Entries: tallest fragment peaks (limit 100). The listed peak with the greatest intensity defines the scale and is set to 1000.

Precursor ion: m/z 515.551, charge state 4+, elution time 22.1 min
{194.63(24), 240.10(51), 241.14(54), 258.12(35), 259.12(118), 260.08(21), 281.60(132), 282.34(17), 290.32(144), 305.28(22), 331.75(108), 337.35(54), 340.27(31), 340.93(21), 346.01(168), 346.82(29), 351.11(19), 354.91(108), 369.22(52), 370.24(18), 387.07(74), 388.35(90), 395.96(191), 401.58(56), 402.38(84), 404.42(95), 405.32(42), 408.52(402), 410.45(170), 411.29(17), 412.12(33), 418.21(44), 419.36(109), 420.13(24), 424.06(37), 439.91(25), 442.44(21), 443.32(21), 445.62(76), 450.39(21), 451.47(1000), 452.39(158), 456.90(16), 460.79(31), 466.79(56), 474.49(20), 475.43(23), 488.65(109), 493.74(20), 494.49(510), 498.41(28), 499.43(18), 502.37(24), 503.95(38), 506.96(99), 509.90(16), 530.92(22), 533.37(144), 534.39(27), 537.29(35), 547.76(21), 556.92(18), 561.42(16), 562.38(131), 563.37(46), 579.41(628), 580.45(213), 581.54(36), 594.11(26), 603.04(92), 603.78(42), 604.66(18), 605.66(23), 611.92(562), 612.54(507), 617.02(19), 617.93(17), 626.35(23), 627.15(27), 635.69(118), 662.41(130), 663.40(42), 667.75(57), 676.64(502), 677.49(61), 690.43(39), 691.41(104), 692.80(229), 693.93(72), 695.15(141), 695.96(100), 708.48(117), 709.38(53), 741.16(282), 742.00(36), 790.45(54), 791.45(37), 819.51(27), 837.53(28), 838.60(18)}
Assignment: [TMTpro]-VEEQK[TMTpro]EEQK[TMTpro] (high, 99%)
Formula: C71[13C]21H154N16[15N]6O29
Monoisotopic mass: 2058.1779 Da
Cleavages seen: 8 of 8
From protein: Cell division cycle and apoptosis regulator protein 1 (CCAR1, Q8IX12)
Order not fixed by the main ion series: none
Peak annotations: y2^2 290.32, y3^2 354.91, b4^2 395.96, b1 404.42, y4-H2O^2 410.45, y4^2 419.36, y1 451.47, y1 isotope 452.39, b2 533.37, b2 isotope 534.39, y2-NH3 562.38, y2-NH3 isotope 563.37, y2 579.41, y2 isotope 580.45, b5-H2O^2 603.04, b5^2 611.92, y5^2 635.69, b3 662.41, b3 isotope 663.40, b6^2 676.64, y3-NH3 691.41, y3 708.48, y3 isotope 709.38, b7^2 741.16, b4 790.45, y4 837.53, y4 isotope 838.60

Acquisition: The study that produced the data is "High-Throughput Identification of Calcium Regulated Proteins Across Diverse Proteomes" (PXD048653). The sample was taken from Homo sapiens. The sample: strain: HEK293T; material: cell lysate, soluble fraction after heating; treatment: thermal gradient 42-62 °C (PISA); fraction: 2. Protein digestion was performed with trypsin. For these measurements the instrument was Orbitrap Eclipse and fragmentation was done by CID. Expect fragment mass errors of up to 0.5 m/z.